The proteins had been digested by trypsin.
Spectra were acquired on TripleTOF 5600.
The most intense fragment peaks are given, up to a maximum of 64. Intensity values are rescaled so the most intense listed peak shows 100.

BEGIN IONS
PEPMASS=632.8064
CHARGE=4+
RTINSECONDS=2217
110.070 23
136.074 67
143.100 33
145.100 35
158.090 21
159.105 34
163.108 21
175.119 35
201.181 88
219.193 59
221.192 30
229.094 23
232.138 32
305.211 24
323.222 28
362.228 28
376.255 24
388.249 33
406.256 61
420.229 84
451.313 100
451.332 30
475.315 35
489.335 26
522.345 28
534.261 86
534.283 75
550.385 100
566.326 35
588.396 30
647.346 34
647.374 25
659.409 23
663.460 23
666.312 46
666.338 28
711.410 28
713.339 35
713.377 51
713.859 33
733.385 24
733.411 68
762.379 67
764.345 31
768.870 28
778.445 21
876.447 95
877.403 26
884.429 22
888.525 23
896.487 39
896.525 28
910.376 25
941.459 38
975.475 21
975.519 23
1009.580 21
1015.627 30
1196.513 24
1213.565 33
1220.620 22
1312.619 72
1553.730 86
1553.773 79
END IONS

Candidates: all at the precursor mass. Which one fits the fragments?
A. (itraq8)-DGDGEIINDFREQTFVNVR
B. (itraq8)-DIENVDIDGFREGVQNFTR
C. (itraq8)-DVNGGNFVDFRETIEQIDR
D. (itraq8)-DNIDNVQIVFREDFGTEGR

(D)
Per candidate, the matched b and y ions number 3 for A, 3 for B, 2 for C and 15 for D.

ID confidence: high
Fragment assignments: 876.447 b5; 420.229 b1; 1553.773 y13; 534.283 b2; 1312.619 y11; 762.379 b4; 713.377 y12²⁺; 666.312 y6; 941.459 y16²⁺; 175.119 y1; 1213.565 y10; 232.138 y2; 764.345 y7-NH3; 768.870 y13-NH3²⁺; 910.376 y8; 647.374 b3; 305.211 intact tag; 1196.513 y10-NH3; 975.519 b6; 158.090 y1-NH3